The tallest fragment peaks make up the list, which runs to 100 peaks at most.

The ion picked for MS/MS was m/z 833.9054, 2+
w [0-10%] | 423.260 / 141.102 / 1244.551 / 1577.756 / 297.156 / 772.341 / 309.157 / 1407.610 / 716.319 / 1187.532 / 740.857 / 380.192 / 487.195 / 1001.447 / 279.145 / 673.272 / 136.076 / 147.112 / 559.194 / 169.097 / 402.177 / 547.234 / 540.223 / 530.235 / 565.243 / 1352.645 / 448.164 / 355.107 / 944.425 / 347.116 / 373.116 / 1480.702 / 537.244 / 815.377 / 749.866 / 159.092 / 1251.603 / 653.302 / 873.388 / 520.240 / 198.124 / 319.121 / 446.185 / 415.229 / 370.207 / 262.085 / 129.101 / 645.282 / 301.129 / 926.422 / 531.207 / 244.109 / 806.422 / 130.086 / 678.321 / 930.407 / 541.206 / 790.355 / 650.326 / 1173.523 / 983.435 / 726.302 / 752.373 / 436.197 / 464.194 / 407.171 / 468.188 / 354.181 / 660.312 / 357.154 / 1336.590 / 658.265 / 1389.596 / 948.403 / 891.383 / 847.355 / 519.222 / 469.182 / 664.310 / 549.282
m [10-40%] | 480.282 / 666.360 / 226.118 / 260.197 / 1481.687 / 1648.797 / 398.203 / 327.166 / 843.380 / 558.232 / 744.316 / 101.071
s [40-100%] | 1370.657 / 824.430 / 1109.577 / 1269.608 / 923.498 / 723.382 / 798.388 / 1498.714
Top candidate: APQTC[+57.0215]WVTGWGYLK
Probability: 0.99
Molecular formula: C78H111N19O20S | Intensity explained: 89% | Bond coverage: 13 of 13 | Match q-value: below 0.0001
Ion assignments: 1370.657 y11; 824.430 y7; 1109.577 y9; 1269.608 y10; 923.498 y8; 723.382 y6; 798.388 y13++; 1498.714 y12; 480.282 y4; 666.360 y5; 226.118 PQ internal; 260.197 y2; 1481.687 y12-NH3; 398.203 b4; 327.166 PQT internal; 843.380 b7; 558.232 b5; 744.316 b6; 101.071 immonium Q; 423.260 y3; 141.102 a2; 1244.551 b11; 1577.756 y13-H2O; 297.156 b3; 772.341 PQTC[+57.0215]WV internal; 309.157 PQT-H2O internal; 1407.610 b12; 716.319 a6; 1187.532 b10; 740.857 y12-H2O++; 380.192 b4-H2O; 487.195 PQTC[+57.0215] internal; 1001.447 b9; 279.145 b3-H2O; 673.272 PQTC[+57.0215]W internal; 136.076 immonium Y; 147.112 y1; 169.097 b2; 402.177 TGWG internal; 547.234 TC[+57.0215]WV internal; 540.223 b5-H2O; 530.235 a5; 1352.645 y11-H2O; 448.164 TC[+57.0215]W internal; 944.425 b8; 347.116 C[+57.0215]W internal; 1480.702 y12-H2O; 749.866 y12++; 159.092 immonium W; 1251.603 y10-H2O; 198.124 PQ-CO internal; 319.121 C[+57.0215]W-CO internal; 446.185 C[+57.0215]WV internal; 370.207 a4; 262.085 TC[+57.0215] internal; 129.101 y1-H2O; 301.129 GWG internal; 926.422 b8-H2O; 244.109 GW internal; 806.422 y7-H2O; 130.086 y1-NH3; 541.206 b5-NH3; 983.435 b9-H2O; 726.302 b6-H2O; 464.194 GWGY internal; 407.171 WGY internal; 1389.596 b12-H2O

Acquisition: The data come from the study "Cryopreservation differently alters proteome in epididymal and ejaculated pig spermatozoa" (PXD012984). The sample analysed here came from Sus scrofa domesticus. Sample details: material: spermatozoa. Digestion protease: trypsin. MS used: TripleTOF 5600.